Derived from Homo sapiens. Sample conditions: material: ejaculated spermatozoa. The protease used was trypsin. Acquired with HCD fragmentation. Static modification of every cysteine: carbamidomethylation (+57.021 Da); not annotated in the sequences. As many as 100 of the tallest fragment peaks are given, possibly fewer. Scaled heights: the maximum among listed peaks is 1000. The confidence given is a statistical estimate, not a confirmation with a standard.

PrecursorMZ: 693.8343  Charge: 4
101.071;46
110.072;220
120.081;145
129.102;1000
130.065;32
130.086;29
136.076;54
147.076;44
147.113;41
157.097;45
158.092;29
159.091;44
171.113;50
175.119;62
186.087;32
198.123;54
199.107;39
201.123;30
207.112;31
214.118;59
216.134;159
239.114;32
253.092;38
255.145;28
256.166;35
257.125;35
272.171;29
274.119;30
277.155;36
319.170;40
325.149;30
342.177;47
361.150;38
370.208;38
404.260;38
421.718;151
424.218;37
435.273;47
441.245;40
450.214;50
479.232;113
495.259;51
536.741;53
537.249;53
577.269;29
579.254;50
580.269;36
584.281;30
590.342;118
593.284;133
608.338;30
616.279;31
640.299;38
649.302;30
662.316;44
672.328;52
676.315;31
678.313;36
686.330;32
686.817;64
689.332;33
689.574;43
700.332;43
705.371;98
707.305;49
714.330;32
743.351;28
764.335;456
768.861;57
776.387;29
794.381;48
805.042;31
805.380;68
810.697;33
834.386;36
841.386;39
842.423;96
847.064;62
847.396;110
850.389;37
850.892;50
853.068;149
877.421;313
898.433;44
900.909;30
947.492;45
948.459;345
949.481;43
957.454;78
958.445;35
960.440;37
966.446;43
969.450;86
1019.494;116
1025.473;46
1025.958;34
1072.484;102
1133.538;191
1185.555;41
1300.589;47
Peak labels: 101.071 = imm(Q), 110.072 = imm(H), 120.081 = imm(F), 129.102 = y1-H2O+, 130.086 = y1-NH3+, 136.076 = imm(Y), 147.113 = y1+, 159.091 = imm(W), 198.123 = b2-H2O+, 199.107 = b2-NH3+, 216.134 = b2+, 255.145 = b3-H2O+, 342.177 = b4-H2O+, 404.260 = y3+, 421.718 = y6++, 479.232 = y7++, 536.741 = y8++, 577.269 = b6-NH3+, 584.281 = y9-H2O++, 590.342 = y4+, 593.284 = y9++, 689.332 = y16+++, 689.574 = parent-NH3++++, 700.332 = y11++, 705.371 = y5+, 768.861 = y12++, 794.381 = b14++, 805.042 = y19+++, 805.380 = y19+++ isotope, 841.386 = y13-H2O++, 842.423 = y6+, 850.389 = y13++, 850.892 = y13++ isotope, 853.068 = y21+++, 900.909 = y14++, 957.454 = y7+, 960.440 = y15-H2O++, 969.450 = y15++, 1025.473 = b18-H2O++, 1025.958 = b18-NH3++, 1072.484 = y8+, 1133.538 = y18++, 1185.555 = y9+, 1300.589 = y10+
Match: SKGSFSIQHTYHVDIN[Deamidated]DHDWTRK [0.99]
Mods: deamidation on N16
Molecular formula: C122H178N36O39
Precursor error: +1.0 ppm
Cleavages seen: 18 of 22
Protein: Semenogelin-2 (SEMG2, Q02383)
Species: Homo sapiens
Measured neutral mass: 2771.308 Da